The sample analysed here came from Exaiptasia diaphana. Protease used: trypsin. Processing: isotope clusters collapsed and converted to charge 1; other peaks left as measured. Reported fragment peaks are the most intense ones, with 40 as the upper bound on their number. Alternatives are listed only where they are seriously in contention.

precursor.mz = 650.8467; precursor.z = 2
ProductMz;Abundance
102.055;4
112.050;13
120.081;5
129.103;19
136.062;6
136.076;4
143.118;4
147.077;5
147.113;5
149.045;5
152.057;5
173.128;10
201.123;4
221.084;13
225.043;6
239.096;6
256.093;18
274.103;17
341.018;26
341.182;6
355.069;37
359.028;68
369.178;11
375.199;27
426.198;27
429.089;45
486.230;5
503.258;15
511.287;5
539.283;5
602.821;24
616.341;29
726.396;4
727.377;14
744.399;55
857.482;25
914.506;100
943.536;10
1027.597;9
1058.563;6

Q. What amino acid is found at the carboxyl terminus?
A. Lysine, symbol K.

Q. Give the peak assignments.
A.
m/z 147.11: y1
m/z 375.20: y4
m/z 503.26: y5
m/z 616.34: y6
m/z 744.40: y7
m/z 857.48: y8
m/z 914.51: y9
m/z 1027.60: y10
m/z 274.10: b3
m/z 129.10: y1-H2O
m/z 486.23: y5-NH3
m/z 727.38: y7-NH3
m/z 256.09: b3-H2O
m/z 369.18: b4-H2O
m/z 426.20: b5-H2O
m/z 539.28: b6-H2O
m/z 102.06: a1
m/z 173.13: internal-SL-CO
m/z 201.12: internal-SL

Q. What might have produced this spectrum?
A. EGSLGIQIQGGNK
Conf.: confident, 99%

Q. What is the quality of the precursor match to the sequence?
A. Theoretical m/z = 650.8464, thus error = +0.4 ppm.

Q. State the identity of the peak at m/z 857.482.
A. m/z 857.482 is assigned as y8, that is, the last 8 residues (IQIQGGNK), charge 1+.